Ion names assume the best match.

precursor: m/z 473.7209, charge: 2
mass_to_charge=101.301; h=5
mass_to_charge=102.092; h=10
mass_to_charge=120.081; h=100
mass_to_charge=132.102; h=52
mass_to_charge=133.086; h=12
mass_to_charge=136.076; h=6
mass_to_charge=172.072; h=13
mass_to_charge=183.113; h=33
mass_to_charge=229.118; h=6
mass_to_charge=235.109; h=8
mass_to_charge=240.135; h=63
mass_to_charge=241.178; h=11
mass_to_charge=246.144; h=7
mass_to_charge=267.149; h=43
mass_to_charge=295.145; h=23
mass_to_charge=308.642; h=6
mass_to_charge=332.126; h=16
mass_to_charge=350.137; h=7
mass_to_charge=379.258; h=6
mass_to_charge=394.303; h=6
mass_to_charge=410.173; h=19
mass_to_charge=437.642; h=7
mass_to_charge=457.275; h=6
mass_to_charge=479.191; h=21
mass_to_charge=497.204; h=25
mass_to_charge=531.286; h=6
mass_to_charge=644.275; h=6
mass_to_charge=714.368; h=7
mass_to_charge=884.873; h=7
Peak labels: 120.081 F immonium; 132.102 y(1)+; 172.072 int GN; 229.118 y(2)-NH3+; 235.109 int SF; 246.144 y(2)+; 267.149 a(2)+; 295.145 b(2)+; 332.126 int FDS-H2O; 350.137 int FDS; 410.173 b(3)+; 479.191 b(4)-H2O+; 497.204 b(4)+; 644.275 b(5)+
Top hit: FFDSFGNL (firm)
PTMs: none
Formula: C46H59N9O13
Theoretical neutral mass: 945.4232 Da
Explained intensity: 65%
Observed mass: 945.427 Da
Peptide ends: one end was not made by the enzyme
Order not shown by the fragments: none

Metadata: This sample is of Homo sapiens origin. Peptides were generated by digestion with trypsin. Acquired on Q Exactive with HCD.